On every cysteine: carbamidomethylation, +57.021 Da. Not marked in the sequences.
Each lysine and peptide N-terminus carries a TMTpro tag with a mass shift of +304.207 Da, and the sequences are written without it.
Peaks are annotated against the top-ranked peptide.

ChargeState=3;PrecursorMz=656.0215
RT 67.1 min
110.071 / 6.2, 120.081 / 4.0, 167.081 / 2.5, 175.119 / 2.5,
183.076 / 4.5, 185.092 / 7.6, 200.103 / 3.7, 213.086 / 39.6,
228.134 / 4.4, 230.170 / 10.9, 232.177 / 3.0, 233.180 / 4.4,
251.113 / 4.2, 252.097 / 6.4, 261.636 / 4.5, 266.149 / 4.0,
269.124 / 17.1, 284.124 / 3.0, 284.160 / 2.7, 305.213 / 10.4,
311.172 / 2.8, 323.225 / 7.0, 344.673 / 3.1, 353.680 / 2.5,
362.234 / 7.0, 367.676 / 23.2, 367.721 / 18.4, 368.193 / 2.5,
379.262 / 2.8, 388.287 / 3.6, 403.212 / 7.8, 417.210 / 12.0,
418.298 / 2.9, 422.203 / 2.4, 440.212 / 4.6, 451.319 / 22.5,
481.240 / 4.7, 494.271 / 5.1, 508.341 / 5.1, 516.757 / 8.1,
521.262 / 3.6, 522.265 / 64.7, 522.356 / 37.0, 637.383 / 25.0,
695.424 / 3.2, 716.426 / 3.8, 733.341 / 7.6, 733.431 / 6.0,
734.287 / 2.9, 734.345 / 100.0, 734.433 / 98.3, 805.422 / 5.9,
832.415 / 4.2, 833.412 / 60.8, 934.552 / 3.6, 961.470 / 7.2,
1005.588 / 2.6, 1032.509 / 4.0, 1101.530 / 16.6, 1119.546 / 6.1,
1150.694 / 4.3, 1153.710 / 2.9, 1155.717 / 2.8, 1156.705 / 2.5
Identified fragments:
ion	m/z
y1 +K	451.319
y2 +A	522.356
y3 +D	637.383
y4 +P	734.433
y4++	367.721
y6 +SL	934.552
y7 +A	1005.588
b1 +G	362.234
b2 +C	522.265
b4 +PD	734.345
b5 +V	833.412
b6 +Q	961.470
b7 +A	1032.509
b8 +S	1119.546
y4-H2O	716.426
b8-H2O	1101.530
a2	494.271
a5	805.422
internal PD-CO	185.092
internal QA	200.103
internal PD	213.086
internal VQ	228.134
internal PDA	284.124
internal PDVQ	440.212
whole tag	305.213
Match: GCPDVQASLPDAK
Est. probability: 99%
Formula: C72[13C]14H142N18[15N]4O27S
Monoisotopic mass: 1965.0487 Da
Intensity explained: 73%
Bond coverage: 11 of 12
Protein: N-acetylmuramoyl-L-alanine amidase (PGLYRP2, Q96PD5)
Location: 195-207
Residues whose order the peaks leave open: P3-D4

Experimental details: In terms of species, the sample is from Homo sapiens. Digestion enzyme: trypsin. Instrument: Orbitrap Exploris 480; fragmentation: HCD.